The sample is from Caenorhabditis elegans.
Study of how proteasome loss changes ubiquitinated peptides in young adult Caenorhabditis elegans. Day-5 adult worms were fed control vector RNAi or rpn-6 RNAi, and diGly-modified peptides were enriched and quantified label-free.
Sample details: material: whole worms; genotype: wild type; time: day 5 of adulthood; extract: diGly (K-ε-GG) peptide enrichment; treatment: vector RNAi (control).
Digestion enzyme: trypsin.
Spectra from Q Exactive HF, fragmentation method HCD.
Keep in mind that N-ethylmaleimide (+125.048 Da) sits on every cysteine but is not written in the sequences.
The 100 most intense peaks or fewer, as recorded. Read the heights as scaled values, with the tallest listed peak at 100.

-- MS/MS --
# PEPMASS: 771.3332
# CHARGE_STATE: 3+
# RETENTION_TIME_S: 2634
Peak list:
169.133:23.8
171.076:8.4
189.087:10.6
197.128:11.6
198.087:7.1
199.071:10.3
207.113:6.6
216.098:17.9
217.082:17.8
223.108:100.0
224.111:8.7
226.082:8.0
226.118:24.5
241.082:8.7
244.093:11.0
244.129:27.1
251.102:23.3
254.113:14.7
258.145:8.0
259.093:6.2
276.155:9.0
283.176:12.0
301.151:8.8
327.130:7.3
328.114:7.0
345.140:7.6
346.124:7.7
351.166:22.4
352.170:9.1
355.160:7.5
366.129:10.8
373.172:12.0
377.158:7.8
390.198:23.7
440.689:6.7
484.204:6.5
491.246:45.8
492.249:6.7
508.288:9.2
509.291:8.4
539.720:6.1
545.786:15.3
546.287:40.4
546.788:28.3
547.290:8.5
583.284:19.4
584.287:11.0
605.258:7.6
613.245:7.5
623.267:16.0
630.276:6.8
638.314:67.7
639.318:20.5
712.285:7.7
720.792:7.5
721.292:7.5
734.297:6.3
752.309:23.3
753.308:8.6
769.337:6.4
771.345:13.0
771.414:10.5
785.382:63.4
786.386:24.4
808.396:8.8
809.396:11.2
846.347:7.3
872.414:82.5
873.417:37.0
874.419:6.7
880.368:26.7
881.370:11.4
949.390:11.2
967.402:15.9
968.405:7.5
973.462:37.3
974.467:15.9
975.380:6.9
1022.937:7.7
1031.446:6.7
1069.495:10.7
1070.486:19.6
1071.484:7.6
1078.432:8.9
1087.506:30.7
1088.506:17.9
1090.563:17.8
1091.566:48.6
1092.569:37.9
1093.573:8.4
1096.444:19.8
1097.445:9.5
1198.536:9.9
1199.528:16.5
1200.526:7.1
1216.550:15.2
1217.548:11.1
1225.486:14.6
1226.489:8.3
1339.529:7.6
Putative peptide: SYDKEEQSEENTSFFTNEK (99%)
Modified residues: none; Molecular formula: C98H142N24O41; Monoisotopic mass: 2310.9764 Da; Error: +0.6 ppm; Order not shown by the fragments: S1-Y2, K4-E5, E18-K19
Peak labels: 171.076 (int. TS-H2O); 189.087 (int. TS); 198.087 (int. QS-H2O); 199.071 (int. SE-H2O); 216.098 (int. QS); 217.082 (int. SE); 223.108 (a2); 224.111 (a2 13C); 226.082 (int. EN-H2O); 241.082 (int. EE-H2O); 244.093 (int. EN); 244.129 (int. DK); 251.102 (b2); 258.145 (y2-H2O); 259.093 (int. EE); 276.155 (y2); 327.130 (int. EQS-H2O); 328.114 (int. SEE-H2O); 345.140 (int. EQS); 346.124 (int. SEE); 366.129 (b3); 373.172 (y3-NH3); 390.198 (y3); 440.689 (b7^2); 484.204 (b8^2); 491.246 (y4); 492.249 (y4 13C); 539.720 (b9-H2O^2); 605.258 (b5-H2O); 613.245 (b10^2); 623.267 (b5); 638.314 (y5); 639.318 (y5 13C); 712.285 (b12-NH3^2); 720.792 (b12^2); 721.292 (b12^2 13C); 734.297 (b6-H2O); 752.309 (b6); 753.308 (b6 13C); 785.382 (y6); 786.386 (y6 13C); 872.414 (y7); 873.417 (y7 13C); 874.419 (y7 13C2); 880.368 (b7); 881.370 (b7 13C); 949.390 (b8-H2O); 967.402 (b8); 968.405 (b8 13C); 973.462 (y8); 974.467 (y8 13C); 1022.937 (y17-NH3^2); 1031.446 (y17^2); 1069.495 (y9-H2O); 1070.486 (y9-NH3); 1071.484 (y9-NH3 13C); 1078.432 (b9-H2O); 1087.506 (y9); 1088.506 (y9 13C); 1096.444 (b9); 1097.445 (b9 13C); 1198.536 (y10-H2O); 1199.528 (y10-NH3); 1200.526 (y10-NH3 13C); 1216.550 (y10); 1217.548 (y10 13C); 1225.486 (b10); 1226.489 (b10 13C); 1339.529 (b11)